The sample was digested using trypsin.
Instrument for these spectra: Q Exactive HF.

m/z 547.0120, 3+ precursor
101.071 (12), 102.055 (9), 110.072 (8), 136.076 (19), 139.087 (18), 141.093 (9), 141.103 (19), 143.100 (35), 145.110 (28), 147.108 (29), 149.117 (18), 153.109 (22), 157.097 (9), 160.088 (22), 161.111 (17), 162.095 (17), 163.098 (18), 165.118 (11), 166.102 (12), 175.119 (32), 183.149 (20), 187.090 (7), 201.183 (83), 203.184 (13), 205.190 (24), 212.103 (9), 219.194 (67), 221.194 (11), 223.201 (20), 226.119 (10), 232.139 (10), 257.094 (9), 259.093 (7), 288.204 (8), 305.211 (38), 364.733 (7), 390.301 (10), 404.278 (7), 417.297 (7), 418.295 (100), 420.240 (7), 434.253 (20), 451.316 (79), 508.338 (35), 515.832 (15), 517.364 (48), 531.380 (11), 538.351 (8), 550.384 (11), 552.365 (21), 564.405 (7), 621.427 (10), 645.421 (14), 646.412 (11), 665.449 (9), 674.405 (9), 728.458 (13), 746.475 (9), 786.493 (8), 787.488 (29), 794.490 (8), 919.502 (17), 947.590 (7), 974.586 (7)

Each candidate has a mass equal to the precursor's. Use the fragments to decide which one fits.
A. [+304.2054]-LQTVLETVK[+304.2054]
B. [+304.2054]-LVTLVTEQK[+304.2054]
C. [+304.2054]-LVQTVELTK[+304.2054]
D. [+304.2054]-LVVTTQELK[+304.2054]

Option C. b and y ions matched in the spectrum: 4 for A, 3 for B, 9 for C and 4 for D.

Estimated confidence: high, 99%
Identified fragments: 101.071 Imm-Q, 102.055 Imm-E, 305.211 intact tag, 390.301 a1, 418.295 b1, 451.316 y1, 517.364 b2, 552.365 y2, 645.421 b3, 665.449 y3, 728.458 b4-H2O, 746.475 b4, 794.490 y4, 974.586 b6